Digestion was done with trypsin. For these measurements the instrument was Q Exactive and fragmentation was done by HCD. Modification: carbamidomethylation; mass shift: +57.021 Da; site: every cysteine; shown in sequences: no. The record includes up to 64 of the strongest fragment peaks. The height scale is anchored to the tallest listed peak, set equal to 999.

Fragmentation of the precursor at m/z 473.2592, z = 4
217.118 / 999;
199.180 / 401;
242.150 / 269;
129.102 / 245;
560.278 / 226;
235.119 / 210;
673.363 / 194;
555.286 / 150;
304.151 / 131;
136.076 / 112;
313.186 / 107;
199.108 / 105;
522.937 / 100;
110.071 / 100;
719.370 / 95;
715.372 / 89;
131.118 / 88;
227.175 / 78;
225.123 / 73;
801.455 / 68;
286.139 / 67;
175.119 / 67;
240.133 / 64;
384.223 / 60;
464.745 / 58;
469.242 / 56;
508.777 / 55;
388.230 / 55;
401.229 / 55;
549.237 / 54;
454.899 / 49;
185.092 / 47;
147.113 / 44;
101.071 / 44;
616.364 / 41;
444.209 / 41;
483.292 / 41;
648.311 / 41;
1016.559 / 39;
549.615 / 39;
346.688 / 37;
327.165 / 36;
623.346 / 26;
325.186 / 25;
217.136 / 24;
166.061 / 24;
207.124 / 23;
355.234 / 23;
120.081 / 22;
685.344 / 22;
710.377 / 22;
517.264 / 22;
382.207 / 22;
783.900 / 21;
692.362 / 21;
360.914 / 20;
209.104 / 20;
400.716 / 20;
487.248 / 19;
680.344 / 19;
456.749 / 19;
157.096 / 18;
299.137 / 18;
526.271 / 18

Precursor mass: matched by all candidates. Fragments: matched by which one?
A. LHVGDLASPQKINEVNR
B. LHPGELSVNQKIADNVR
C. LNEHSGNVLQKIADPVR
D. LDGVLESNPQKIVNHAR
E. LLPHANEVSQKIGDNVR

E
The b and y ions that match come to 3 for A, 2 for B, 1 for C, 3 for D and 12 for E.

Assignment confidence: 99%
Fragment annotation:
| m/z | ion |
|---|---|
| 199.18 | a2 |
| 560.28 | y5 |
| 673.36 | y6 |
| 555.29 | y15+++ |
| 522.94 | y14+++ |
| 110.07 | immonium H |
| 715.37 | y13++ |
| 227.18 | b2 |
| 801.46 | y7 |
| 286.14 | int(IGD) |
| 175.12 | y1 |
| 508.78 | y9++ |
| 388.23 | y3 |
| 401.23 | y7++ |
| 549.24 | int(PHANE) |
| 101.07 | immonium Q |
| 444.21 | int(EVSQ) |
| 648.31 | int(PHANEV) |
| 783.90 | y14++ |
| 456.75 | y8-NH3++ |